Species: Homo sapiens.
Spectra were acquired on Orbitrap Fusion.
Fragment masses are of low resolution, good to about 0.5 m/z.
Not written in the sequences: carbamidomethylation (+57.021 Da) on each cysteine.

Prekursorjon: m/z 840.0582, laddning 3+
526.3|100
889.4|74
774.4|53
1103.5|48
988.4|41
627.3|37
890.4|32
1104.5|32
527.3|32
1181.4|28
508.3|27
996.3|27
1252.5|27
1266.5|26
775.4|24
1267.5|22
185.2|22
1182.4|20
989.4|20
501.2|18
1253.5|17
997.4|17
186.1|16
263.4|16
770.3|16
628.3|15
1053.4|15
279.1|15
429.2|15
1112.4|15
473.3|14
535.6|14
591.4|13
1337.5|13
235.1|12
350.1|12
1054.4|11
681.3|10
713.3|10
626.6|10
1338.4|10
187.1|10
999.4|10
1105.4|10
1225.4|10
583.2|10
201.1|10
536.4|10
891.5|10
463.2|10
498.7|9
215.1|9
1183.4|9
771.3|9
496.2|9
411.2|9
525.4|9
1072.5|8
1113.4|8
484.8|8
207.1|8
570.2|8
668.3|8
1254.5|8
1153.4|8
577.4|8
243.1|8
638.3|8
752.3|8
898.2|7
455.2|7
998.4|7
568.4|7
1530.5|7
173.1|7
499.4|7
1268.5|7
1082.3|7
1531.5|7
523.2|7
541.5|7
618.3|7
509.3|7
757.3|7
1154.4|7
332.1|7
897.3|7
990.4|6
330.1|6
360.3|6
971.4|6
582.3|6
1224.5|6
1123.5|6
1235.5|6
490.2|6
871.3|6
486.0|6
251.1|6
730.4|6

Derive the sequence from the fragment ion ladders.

Given a precursor m/z of 840.0582 and a charge of 3+, the neutral mass equals 2517.153 Da.

y series, reading in from the C-terminus, initial value water plus a proton (19.018):
y(n) 185.2: +166.2 = an unread stretch
y(n) 332.1: +146.9 = F
y(n) 429.2: +97.1 = P
y(n) 526.3: +97.1 = P
y(n) 627.3: +101.0 = T
y(n) 774.4: +147.1 = F
y(n) 889.4: +115.0 = D
y(n) 988.4: +99.0 = V
y(n) 1103.5: +115.1 = D
y(n) 1266.5: +163.0 = Y
y(n) 1337.5: +71.0 = A
Last y ion to MH+: 1180.7 = an unread stretch

We read the b series from the N-terminus, starting from a proton (1.007):
b2 201.1: +200.1 = perhaps A + E, or L/I + S, or T + V (order unknown)
b4 501.2: +300.1 = perhaps H + Y, or N + W (order unknown)
b6 713.3: +212.1 = perhaps D + P, or L/I + V (order unknown)
b7 770.3: +57.0 = G
b9 996.3: +226.0 = perhaps E + P, or L/I + L/I (order unknown)
b10 1053.4: +57.1 = G
b11 1181.4: +128.0 = K/Q
b12 1252.5: +71.1 = A
b14 1530.5: +278.0 = perhaps D + Y, or F + M, or M + M(+15.99) (order unknown)

Putting the steps together: [gap 200.1][gap 300.1][gap 212.1]G[gap 226.0]G(K/Q)AYDVDFTPPF[gap 166.2]. This is not a full sequence.

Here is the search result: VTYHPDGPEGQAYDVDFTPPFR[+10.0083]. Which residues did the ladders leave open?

Gap 200.1 -> VT (200.116)
Gap 300.1 -> YH (300.122)
Gap 212.1 -> PD (212.080)
Gap 226.0 -> PE (226.095)
Gap 166.2 -> R[+10.0083] (166.109)
The peptide's calculated mass is 2517.148 Da.

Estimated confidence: 99%
Peaks accounted for:
mz,ion
173.1,a2+
185.2,y1+
201.1,b2+
215.1,y3++
251.1,b4++
332.1,y2+
411.2,y3-H2O+
429.2,y3+
498.7,b9++
501.2,b4+
508.3,y4-H2O+
526.3,y4+
527.3,y4+ isotope
570.2,a5+
582.3,b11-H2O++
591.4,b11++
627.3,y5+
628.3,y5+ isotope
713.3,b6+
752.3,b7-H2O+
770.3,b7+
771.3,b7+ isotope
774.4,y6+
775.4,y6+ isotope
871.3,y7-H2O+
889.4,y7+
890.4,y7+ isotope
971.4,y8-NH3+
988.4,y8+
989.4,y8+ isotope
996.3,b9+
997.4,b9+ isotope
1053.4,b10+
1054.4,b10+ isotope
1103.5,y9+
1104.5,y9+ isotope
1181.4,b11+
1182.4,b11+ isotope
1235.5,b12-NH3+
1252.5,b12+
1253.5,b12+ isotope
1266.5,y10+
1267.5,y10+ isotope
1337.5,y11+
1338.4,y11+ isotope
1530.5,b14+
1531.5,b14+ isotope